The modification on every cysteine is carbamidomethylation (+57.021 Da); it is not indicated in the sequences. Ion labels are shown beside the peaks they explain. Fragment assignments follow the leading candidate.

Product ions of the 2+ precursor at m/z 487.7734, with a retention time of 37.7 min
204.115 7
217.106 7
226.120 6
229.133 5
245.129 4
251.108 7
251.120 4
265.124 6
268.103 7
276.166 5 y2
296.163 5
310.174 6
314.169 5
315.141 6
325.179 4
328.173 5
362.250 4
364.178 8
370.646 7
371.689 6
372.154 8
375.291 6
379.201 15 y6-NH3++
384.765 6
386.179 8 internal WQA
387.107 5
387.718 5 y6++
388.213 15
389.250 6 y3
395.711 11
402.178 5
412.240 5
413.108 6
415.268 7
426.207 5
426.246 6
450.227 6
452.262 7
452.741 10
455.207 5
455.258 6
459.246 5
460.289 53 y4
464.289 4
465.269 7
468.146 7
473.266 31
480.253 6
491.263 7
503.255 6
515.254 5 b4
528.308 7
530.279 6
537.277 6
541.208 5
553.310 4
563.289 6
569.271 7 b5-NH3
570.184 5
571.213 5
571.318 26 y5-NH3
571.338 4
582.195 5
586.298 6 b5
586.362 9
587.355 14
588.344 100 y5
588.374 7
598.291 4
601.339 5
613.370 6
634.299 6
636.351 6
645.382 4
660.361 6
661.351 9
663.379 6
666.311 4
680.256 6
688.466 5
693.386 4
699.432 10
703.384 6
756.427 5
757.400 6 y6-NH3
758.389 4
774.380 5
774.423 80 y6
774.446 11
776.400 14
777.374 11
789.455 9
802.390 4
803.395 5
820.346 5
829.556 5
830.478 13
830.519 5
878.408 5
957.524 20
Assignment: SLWQAITR [98%]
Modifications: none; Chemical formula: C44H71N13O12; Mass error: -2.3 ppm; Intensity explained: 35%; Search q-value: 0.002; Organism: Caulobacter vibrioides; Peptide ends: one end was not made by the enzyme; Order taken from the database: S1-L2, T7-R8

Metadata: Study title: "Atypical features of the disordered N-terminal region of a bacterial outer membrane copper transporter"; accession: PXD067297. This one is from Caulobacter vibrioides NA1000. Experimental condition: strain: NA1000; medium: PYE. Enzyme used for proteolysis: trypsin. Mass spectrometer: timsTOF Pro.